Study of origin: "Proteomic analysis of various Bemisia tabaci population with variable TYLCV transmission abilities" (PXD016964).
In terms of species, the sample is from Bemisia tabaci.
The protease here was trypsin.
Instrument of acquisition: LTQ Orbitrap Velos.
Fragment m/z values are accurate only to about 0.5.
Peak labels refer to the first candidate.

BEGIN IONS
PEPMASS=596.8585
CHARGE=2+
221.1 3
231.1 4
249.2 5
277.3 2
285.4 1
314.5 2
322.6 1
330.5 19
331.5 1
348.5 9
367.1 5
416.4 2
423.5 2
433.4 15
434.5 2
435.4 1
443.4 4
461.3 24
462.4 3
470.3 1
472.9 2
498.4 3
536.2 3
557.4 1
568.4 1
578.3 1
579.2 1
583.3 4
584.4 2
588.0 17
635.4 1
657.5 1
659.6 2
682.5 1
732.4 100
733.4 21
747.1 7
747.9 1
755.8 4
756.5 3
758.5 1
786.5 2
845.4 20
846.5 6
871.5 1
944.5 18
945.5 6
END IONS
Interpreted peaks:
y4 536.2
y6 +PV 732.4
y7 +L 845.4
y8 +V 944.5
b2 +FT 249.2
b3 +V 348.5
b4 +L 461.3
b2-H2O 231.1
b4-H2O 443.4
a2 221.1
a4 433.4
prec-H2O^2 588.0
b4 13C 462.4
y6 13C 733.4
y7 13C 846.5
y8 13C 945.5
Peptide: FTVLPVTLFR
Estimated probability: 99%
Elemental formula: C59H93N13O13 | Error: +0.7 ppm | Bond coverage: 4 of 9 | Source protein: Tse2 ADP-ribosyltransferase toxin domain-containing protein (BEMITA_LOCUS1262, A0A9P0A0D5) | Location: 4-13 | Observed mass: 1191.702 Da